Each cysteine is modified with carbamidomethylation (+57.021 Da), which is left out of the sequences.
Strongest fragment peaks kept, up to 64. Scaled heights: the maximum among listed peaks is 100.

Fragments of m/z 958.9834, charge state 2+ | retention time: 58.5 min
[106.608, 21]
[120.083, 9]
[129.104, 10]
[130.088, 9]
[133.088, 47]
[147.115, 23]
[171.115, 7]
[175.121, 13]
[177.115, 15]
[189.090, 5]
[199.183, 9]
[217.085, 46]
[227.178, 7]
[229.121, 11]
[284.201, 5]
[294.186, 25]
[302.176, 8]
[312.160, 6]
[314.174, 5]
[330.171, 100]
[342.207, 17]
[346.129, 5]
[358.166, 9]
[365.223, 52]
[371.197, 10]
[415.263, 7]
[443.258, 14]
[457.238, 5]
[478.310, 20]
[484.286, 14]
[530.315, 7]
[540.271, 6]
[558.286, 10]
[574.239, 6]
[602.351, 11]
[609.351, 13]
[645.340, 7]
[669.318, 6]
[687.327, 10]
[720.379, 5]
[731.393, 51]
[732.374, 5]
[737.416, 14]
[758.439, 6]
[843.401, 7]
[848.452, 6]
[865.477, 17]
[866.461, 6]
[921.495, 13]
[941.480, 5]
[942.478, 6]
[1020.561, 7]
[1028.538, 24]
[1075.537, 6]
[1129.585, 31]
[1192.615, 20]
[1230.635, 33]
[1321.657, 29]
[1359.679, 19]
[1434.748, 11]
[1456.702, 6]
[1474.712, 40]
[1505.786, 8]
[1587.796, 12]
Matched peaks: 147.115 is y1; 294.186 is y2; 365.223 is y3; 478.310 is y4; 609.351 is y5; 737.416 is y6; 865.477 is y7; 1028.538 is y8; 1129.585 is y9; 1230.635 is y10; 1359.679 is y11; 1474.712 is y12; 1587.796 is y13; 217.085 is b2; 330.171 is b3; 443.258 is b4; 558.286 is b5; 687.327 is b6; 129.104 is y1-H2O; 130.088 is y1-NH3; 720.379 is y6-NH3; 848.452 is y7-NH3; 1456.702 is y12-H2O; 312.160 is b3-H2O; 540.271 is b5-H2O; 669.318 is b6-H2O; 189.090 is a2; 302.176 is a3; 415.263 is a4; 199.183 is internal-LL-CO; 227.178 is internal-LL; 229.121 is internal-DL; 342.207 is internal-DLL; 346.129 is internal-DET; 358.166 is internal-LDE; 457.238 is internal-DLLD; 120.083 is imm(F)
ID: TDLLDETTYQQMIAFK
Estimated confidence: firm
Modified residues: none
Molecular formula: C85H133N19O29S
Calculated monoisotopic mass: 1915.9237 Da
Explained intensity: 65%
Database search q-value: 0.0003
From protein: Small ribosomal subunit biogenesis GTPase RsgA (rsgA, A0A7Z8G3N9)
Species: Carnobacterium divergens
Measured neutral mass: 1915.952 Da
Order not fixed by the main ion series: T1-D2
Another precursor seems to contribute: LGLEAIEGDVYLDQLNR (2+), giving 171.115 is b2; 175.121 is y1; 284.201 is b3; 484.286 is b5; 530.315 is y4; 645.340 is y5; 921.495 is y7; 1020.561 is y8; 1192.615 is y10; 1321.657 is y11; 1434.748 is y12; 1505.786 is y13

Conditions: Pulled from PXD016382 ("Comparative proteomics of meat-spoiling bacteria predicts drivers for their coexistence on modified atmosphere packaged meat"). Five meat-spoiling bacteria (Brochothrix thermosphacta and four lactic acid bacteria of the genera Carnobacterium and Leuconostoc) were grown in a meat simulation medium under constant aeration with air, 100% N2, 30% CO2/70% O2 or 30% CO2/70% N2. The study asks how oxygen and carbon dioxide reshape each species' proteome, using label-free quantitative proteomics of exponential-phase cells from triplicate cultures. Experimental condition: material: bacterial cells; medium: meat simulation medium; time: exponential growth phase. Peptides were produced with trypsin as the protease. Fragmentation: HCD; instrument: Q Exactive HF-X.